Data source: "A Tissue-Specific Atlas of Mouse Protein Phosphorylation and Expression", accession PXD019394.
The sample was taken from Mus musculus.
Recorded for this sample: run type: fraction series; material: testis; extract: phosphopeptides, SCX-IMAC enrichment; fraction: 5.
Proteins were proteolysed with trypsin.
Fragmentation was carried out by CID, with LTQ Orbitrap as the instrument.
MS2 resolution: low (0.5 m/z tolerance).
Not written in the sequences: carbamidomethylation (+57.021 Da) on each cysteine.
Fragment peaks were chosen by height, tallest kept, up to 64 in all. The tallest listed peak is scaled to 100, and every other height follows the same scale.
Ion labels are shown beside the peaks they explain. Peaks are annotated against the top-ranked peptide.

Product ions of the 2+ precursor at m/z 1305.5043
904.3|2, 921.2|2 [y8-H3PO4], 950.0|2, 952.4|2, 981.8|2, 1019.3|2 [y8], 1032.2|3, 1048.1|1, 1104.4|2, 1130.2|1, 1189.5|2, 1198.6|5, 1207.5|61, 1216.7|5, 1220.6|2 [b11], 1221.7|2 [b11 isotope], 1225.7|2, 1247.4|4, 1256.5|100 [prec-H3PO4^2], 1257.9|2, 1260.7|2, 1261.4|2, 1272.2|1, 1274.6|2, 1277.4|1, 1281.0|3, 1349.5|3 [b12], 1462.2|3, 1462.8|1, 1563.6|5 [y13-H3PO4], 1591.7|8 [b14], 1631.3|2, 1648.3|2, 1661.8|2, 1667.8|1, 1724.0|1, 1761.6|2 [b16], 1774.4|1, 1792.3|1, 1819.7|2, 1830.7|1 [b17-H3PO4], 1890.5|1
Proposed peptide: AFWMAIGGDRDEIEGLS(ph)S(ph)DDEH
Reliability: 0.90
Mods: phosphorylation on S17 and phosphorylation on S18
Elemental formula: C104H154N28O45P2S
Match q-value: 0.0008
Protein match: Alpha- and gamma-adaptin-binding protein p34 (Aagab, Q8R2R3)
Location: 295-316
Protein's organism: Mus musculus